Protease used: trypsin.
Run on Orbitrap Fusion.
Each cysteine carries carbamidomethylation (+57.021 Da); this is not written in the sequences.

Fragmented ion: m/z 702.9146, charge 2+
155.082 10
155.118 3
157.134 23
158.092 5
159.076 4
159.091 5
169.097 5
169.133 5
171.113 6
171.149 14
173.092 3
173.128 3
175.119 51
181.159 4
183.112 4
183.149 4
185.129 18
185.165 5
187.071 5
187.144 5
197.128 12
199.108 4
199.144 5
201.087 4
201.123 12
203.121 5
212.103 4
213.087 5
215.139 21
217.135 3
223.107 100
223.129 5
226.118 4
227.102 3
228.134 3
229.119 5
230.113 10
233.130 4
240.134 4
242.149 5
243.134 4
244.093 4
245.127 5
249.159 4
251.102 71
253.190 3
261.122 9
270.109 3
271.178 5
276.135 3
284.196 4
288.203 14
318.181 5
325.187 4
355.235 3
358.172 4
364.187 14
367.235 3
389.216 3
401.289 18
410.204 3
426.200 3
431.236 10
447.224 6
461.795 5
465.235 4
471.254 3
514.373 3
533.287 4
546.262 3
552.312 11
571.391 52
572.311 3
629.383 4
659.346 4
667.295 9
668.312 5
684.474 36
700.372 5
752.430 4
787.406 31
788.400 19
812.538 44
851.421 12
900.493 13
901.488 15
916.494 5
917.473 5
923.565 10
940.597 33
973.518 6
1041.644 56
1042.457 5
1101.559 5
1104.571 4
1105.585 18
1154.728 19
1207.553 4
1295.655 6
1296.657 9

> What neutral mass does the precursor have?
1403.815 Da, which is the difference m/z − 1.00728 multiplied by 2.

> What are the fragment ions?
y1 175.119, y2 288.203, y3 401.289, y4 514.373, y5 571.391, y6 684.474, y7 812.538, y8 940.597, y9 1041.644, y10 1154.728, b2 251.102, b3 364.187, b4 465.235, y1-NH3 158.092, y2-NH3 271.178, y8-NH3 923.565, b4-H2O 447.224, a2 223.107, internal IG 171.113, internal LT-CO 187.144, internal LT-H2O 197.128, internal TQ-H2O 212.103, internal LT 215.139, internal TQ 230.113, internal QI 242.149, internal IGL 284.196, internal TQQ 358.172, internal LTQQ 471.254

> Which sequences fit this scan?
SYLTQQIGLLIR
Conf.: confident

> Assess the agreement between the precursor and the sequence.
Calculated m/z 702.9141 implies an error of +0.7 ppm.

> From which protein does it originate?
AMP nucleosidase (amn, Q5LM19, Ruegeria pomeroyi), residues 97 to 108.

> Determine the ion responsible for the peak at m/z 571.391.
mz=571.391; ion=y5; description=the last 5 residues (GLLIR), charge 1+